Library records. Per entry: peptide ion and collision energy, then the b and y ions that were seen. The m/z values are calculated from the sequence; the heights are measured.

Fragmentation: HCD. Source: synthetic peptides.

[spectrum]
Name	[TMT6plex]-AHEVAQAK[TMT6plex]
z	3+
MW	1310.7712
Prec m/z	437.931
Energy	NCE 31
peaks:
219.637	20.0 (b2++)
284.158	100.0 (b3++)
333.692	62.0 (b4++)
369.211	22.0 (b5++)
376.276	49.0 (y1+)
433.240	5.0 (b6++)
437.763	6.0 (y6++)
438.266	50.0 (b2+)
447.313	69.0 (y2+)
567.309	55.0 (b3+)
575.371	35.0 (y3+)
646.409	51.0 (y4+)
666.377	20.0 (b4+)
737.414	14.0 (b5+)

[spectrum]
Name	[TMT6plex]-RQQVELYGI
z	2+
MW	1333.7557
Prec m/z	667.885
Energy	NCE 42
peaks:
132.102	7.0 (y1+)
189.123	10.0 (y2+)
352.187	3.0 (y3+)
371.232	9.0 (b4++)
386.271	6.0 (b1+)
435.753	100.0 (b5++)
492.295	16.0 (b6++)
514.330	5.0 (b2+)
573.827	4.0 (b7++)
602.338	2.0 (b8++)
642.388	4.0 (b3+)
741.457	3.0 (b4+)
870.500	26.0 (b5+)
983.584	6.0 (b6+)

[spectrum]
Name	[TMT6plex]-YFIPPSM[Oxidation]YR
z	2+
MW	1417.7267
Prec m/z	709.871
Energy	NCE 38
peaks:
175.119	33.0 (y1+)
338.182	13.0 (y2+)
393.234	70.0 (b1+)
540.302	100.0 (b2+)
653.386	95.0 (b3+)
766.355	10.0 (y6+)
879.439	2.0 (y7+)
934.524	3.0 (b6+)
1026.508	2.0 (y8+)

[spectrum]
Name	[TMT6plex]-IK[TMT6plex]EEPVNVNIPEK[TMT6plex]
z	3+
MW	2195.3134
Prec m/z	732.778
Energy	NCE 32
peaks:
301.689	15.0 (y3++)
343.254	2.0 (b1+)
350.760	1.0 (b2++)
358.231	1.0 (y4++)
376.276	13.0 (y1+)
415.281	5.0 (b3++)
479.802	21.0 (b4++)
505.318	6.0 (y2+)
528.329	8.0 (b5++)
577.863	18.0 (b6++)
602.371	100.0 (y3+)
634.884	54.0 (b7++)
684.419	36.0 (b8++)
715.455	9.0 (y4+)
741.440	84.0 (b9++)
797.982	26.0 (b10++)
829.498	14.0 (y5+)
927.540	1.0 (y12++)
928.567	4.0 (y6+)
958.597	7.0 (b4+)
1042.609	4.0 (y7+)
1154.719	4.0 (b6+)
1238.731	2.0 (y9+)
1268.761	4.0 (b7+)
1367.830	2.0 (b8+)
1481.873	3.0 (b9+)
1594.957	2.0 (b10+)

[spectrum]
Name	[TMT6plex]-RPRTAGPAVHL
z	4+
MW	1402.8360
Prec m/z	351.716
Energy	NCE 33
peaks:
132.102	9.0 (y1+)
193.639	3.0 (b1++)
213.813	1.0 (b3+++)
247.496	1.0 (b4+++)
268.663	3.0 (y5++)
269.161	20.0 (y2+)
290.182	25.0 (b6+++)
322.533	26.0 (b7+++)
346.212	25.0 (b8+++)
368.229	2.0 (y3+)
379.235	3.0 (b9+++)
386.271	3.0 (b1+)
406.259	3.0 (b5++)
434.769	37.0 (b6++)
439.266	4.0 (y4+)
483.296	20.0 (b7++)
518.814	100.0 (b8++)
536.319	1.0 (y5+)
568.349	8.0 (b9++)

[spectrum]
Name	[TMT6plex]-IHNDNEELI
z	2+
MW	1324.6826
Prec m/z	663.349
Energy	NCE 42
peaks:
132.102	7.0 (y1+)
245.186	10.0 (y2+)
343.254	45.0 (b1+)
355.195	100.0 (b4++)
412.217	70.0 (b5++)
476.738	44.0 (b6++)
480.313	58.0 (b2+)
541.259	4.0 (b7++)
594.356	16.0 (b3+)
709.383	26.0 (b4+)
823.426	14.0 (b5+)
952.469	10.0 (b6+)
1081.511	5.0 (b7+)

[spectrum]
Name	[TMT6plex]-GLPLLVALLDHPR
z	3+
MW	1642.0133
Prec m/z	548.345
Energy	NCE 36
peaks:
175.119	7.0 (y1+)
205.119	2.0 (y3++)
262.632	2.0 (y4++)
272.172	19.0 (y2+)
287.192	2.0 (b1+)
319.174	4.0 (y5++)
375.716	6.0 (y6++)
400.276	40.0 (b2+)
409.231	55.0 (y3+)
411.235	4.0 (y7++)
460.769	1.0 (y8++)
497.328	5.0 (b3+)
524.258	20.0 (y4+)
610.413	100.0 (b4+)
637.342	33.0 (y5+)
723.497	87.0 (b5+)
750.426	30.0 (y6+)
821.463	48.0 (y7+)
893.602	11.0 (b7+)
920.531	20.0 (y8+)
1006.686	2.0 (b8+)
1033.615	4.0 (y9+)
1234.797	1.0 (b10+)

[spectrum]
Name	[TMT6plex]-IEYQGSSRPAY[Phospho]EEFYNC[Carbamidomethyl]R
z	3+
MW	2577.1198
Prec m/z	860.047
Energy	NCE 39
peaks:
168.078	2.0 (y2++)
175.119	75.0 (y1+)
335.150	32.0 (y2+)
343.254	65.0 (b1+)
449.193	35.0 (y3+)
472.297	100.0 (b2+)
575.806	54.0 (b8++)
612.256	33.0 (y4+)
624.333	5.0 (b9++)
635.360	43.0 (b3+)
659.851	12.0 (b10++)
714.768	12.0 (y10++)
759.324	47.0 (y5+)
763.419	35.0 (b4+)
781.366	9.0 (b11++)
820.440	26.0 (b5+)
836.335	4.0 (y12++)
845.887	13.0 (b12++)
879.851	4.0 (y13++)
888.367	28.0 (y6+)
907.472	17.0 (b6+)
910.409	25.0 (b13++)
983.943	8.0 (b14++)
994.504	11.0 (b7+)
1017.409	15.0 (y7+)
1053.922	3.0 (y16++)
1118.444	6.0 (y17++)
1202.511	5.0 (b17++)
1260.439	7.0 (y8+)
1428.529	17.0 (y10+)

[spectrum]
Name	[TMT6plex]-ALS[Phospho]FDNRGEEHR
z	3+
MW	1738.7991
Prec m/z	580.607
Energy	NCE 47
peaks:
175.119	100.0 (y1+)
301.207	45.0 (b1+)
312.178	55.0 (y2+)
392.196	2.0 (y6++)
414.291	17.0 (b2+)
441.220	13.0 (y3+)
449.218	29.0 (y7++)
570.263	4.0 (y4+)
627.284	18.0 (y5+)

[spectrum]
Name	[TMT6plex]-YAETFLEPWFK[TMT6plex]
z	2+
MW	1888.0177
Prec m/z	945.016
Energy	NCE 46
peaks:
376.276	54.0 (y1+)
393.234	100.0 (b1+)
464.271	59.0 (b2+)
523.344	49.0 (y2+)
593.313	95.0 (b3+)
694.361	81.0 (b4+)
709.423	14.0 (y3+)
806.476	30.0 (y4+)
841.429	41.0 (b5+)
935.519	2.0 (y5+)
954.513	13.0 (b6+)
1083.556	6.0 (b7+)

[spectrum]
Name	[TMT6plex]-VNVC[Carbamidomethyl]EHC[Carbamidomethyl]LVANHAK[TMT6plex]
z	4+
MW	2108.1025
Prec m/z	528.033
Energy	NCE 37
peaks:
292.690	26.0 (y3++)
329.239	8.0 (b1+)
349.711	5.0 (y4++)
376.276	63.0 (y1+)
385.230	4.0 (y5++)
426.903	4.0 (y9+++)
434.764	4.0 (y6++)
443.282	27.0 (b2+)
447.313	100.0 (y2+)
484.745	27.0 (b6++)
491.306	4.0 (y7++)
542.350	21.0 (b3+)
564.760	45.0 (b7++)
571.321	9.0 (y8++)
584.372	13.0 (y3+)
621.302	25.0 (b8++)
639.851	6.0 (y9++)
670.836	19.0 (b9++)
698.415	6.0 (y4+)
702.381	13.0 (b4+)
704.372	4.0 (y10++)
706.355	11.0 (b10++)
763.376	11.0 (b11++)
769.452	8.0 (y5+)
831.423	28.0 (b5+)
868.520	3.0 (y6+)
968.482	6.0 (b6+)

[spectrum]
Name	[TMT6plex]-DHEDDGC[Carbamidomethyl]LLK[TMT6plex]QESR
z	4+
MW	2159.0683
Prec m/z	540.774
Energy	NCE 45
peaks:
175.119	28.0 (y1+)
241.632	35.0 (b2++)
262.151	37.0 (y2+)
306.153	15.0 (b3++)
345.197	100.0 (b1+)
363.666	27.0 (b4++)
391.194	5.0 (y3+)
421.180	17.0 (b5++)
438.759	10.0 (y5++)
449.691	12.0 (b6++)
482.256	66.0 (b2+)
495.301	15.0 (y6++)
519.252	9.0 (y4+)
551.843	11.0 (y7++)
611.299	5.0 (b3+)
631.858	4.0 (y8++)
660.369	14.0 (y9++)
717.882	3.0 (y10++)
726.326	7.0 (b4+)
775.396	2.0 (y11++)
841.353	7.0 (b5+)
876.510	5.0 (y5+)
898.374	7.0 (b6+)
989.594	3.0 (y6+)
1058.405	2.0 (b7+)

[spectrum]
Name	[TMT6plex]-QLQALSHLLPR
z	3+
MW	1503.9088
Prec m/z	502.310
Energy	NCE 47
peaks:
175.119	37.0 (y1+)
272.172	37.0 (y2+)
318.203	9.0 (y5++)
358.229	100.0 (b1+)
361.719	2.0 (y6++)
385.256	24.0 (y3+)
471.313	57.0 (b2+)
498.340	39.0 (y4+)
599.371	55.0 (b3+)
635.399	9.0 (y5+)
670.409	26.0 (b4+)
722.431	12.0 (y6+)
783.493	5.0 (b5+)
835.515	3.0 (y7+)
870.525	4.0 (b6+)
906.552	2.0 (y8+)